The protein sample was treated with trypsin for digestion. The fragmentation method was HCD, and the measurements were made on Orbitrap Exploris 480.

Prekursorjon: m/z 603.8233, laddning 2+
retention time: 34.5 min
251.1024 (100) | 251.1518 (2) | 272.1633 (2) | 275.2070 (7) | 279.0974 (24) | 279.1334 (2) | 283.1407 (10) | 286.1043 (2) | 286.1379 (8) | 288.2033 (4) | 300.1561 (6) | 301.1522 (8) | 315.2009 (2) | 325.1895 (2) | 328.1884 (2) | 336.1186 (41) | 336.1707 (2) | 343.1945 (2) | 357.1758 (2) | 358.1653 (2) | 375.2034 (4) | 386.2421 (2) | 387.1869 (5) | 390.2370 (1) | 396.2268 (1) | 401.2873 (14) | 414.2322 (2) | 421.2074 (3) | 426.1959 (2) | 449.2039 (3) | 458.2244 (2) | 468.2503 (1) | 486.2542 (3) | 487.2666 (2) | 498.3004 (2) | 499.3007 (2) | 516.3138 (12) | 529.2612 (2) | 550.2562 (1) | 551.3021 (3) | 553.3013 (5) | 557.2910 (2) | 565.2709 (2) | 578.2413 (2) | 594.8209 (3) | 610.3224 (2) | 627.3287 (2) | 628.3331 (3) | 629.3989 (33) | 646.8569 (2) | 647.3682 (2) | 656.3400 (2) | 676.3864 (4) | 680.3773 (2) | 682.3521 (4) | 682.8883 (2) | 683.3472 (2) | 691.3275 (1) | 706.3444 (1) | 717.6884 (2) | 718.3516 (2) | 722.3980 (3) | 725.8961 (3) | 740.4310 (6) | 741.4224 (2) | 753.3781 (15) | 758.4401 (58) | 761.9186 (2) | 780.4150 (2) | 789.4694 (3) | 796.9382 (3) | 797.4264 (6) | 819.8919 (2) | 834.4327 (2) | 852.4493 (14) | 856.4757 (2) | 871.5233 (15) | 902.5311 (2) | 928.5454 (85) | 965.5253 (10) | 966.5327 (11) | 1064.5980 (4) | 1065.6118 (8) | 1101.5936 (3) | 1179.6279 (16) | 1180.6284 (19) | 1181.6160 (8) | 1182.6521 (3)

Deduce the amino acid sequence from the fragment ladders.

From precursor m/z 603.8233 and charge 2+, the neutral mass comes to 1205.632 Da.

Start at 19.018 (water plus a proton) and follow the y series from the C-terminus:
y2 288.2033: +269.1855 = possibly L/I + R
y3 401.2873: +113.0840 = L/I
y4 516.3138: +115.0265 = D
y5 629.3989: +113.0851 = L/I
y6 758.4401: +129.0412 = E
y7 871.5233: +113.0832 = L/I
y8 928.5454: +57.0221 = G
End of the y ladder to MH+: 278.09 = possibly D + Y, or F + M, or M + M(+15.99)

The b series goes from the N-terminus, and its starting value is a proton (1.007):
b2 279.0974: +278.0901 = possibly D + Y, or F + M, or M + M(+15.99)
b3 336.1186: +57.0212 = G
b4 449.2039: +113.0853 = L/I
b5 578.2413: +129.0374 = E
b6 691.3275: +113.0862 = L/I

Sequence with mass gaps: [278.0901]GLELDL[269.1855]. L = Leu or Ile.

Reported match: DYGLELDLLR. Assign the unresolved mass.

278.0901 = DY (calculated 278.090)
269.1855 = LR (calculated 269.185)
The whole peptide comes to 1205.629 Da, against 1205.632 measured.

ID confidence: 99%
Explained peaks: 288.2033 is y2 | 401.2873 is y3 | 516.3138 is y4 | 629.3989 is y5 | 315.2009 is y5²⁺ | 758.4401 is y6 | 871.5233 is y7 | 928.5454 is y8 | 279.0974 is b2 | 336.1186 is b3 | 449.2039 is b4 | 578.2413 is b5 | 691.3275 is b6 | 498.3004 is y4-H2O | 740.4310 is y6-H2O | 251.1024 is a2 | 421.2074 is a4 | 594.8209 is p-H2O²⁺ | 300.1561 is int. GLE
Probably co-isolated: DVAASAIDVLVAEYDKK, charge 3, m/z 602.99; its peaks: 275.2070 is y2 | 286.1379 is b3 | 357.1758 is b4 | 390.2370 is y3 | 553.3013 is y4 | 628.3331 is b7 | 753.3781 is y6 | 852.4493 is y7 | 965.5253 is y8 | 1064.5980 is y9 | 1179.6279 is y10